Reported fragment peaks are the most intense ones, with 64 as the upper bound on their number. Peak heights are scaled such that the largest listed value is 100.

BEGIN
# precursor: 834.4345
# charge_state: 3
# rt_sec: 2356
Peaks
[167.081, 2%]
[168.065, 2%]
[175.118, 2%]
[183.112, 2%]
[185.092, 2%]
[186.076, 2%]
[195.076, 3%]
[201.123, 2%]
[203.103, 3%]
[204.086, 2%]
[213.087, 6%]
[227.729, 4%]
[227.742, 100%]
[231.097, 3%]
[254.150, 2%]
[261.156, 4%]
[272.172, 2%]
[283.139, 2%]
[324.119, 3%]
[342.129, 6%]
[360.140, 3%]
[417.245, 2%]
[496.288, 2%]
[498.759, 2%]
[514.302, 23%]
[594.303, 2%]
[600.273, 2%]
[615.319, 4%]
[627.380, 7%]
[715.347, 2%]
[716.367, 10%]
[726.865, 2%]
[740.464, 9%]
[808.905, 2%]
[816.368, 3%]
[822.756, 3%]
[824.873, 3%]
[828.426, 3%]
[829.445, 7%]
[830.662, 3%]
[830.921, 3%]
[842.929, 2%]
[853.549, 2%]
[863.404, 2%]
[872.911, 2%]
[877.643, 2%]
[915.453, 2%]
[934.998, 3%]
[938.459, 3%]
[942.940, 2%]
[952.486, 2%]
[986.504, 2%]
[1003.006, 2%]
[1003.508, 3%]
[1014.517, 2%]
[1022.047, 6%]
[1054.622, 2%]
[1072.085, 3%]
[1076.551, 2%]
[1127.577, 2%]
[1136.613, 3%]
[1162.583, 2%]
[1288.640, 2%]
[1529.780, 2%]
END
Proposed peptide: ETEVSSSQLHSYVNSILIPGVGGK (confidence 0.90)
Mods: none
Calculated monoisotopic mass: 2500.2809 Da
Observed mass: 2500.282 Da
Peaks accounted for: 261.156 -> y3; 417.245 -> y5; 514.302 -> y6; 627.380 -> y7; 740.464 -> y8; 853.549 -> y9; 1054.622 -> y11; 1022.047 -> y20++; 231.097 -> b2; 360.140 -> b3; 824.873 -> b15++; 1127.577 -> y22-NH3++; 213.087 -> b2-H2O; 342.129 -> b3-H2O; 816.368 -> b15-NH3++; 872.911 -> b16-NH3++; 203.103 -> a2; 828.426 -> parent-H2O+++; 254.150 -> int. PGV

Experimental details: Protease: trypsin. Ions fragmented via HCD.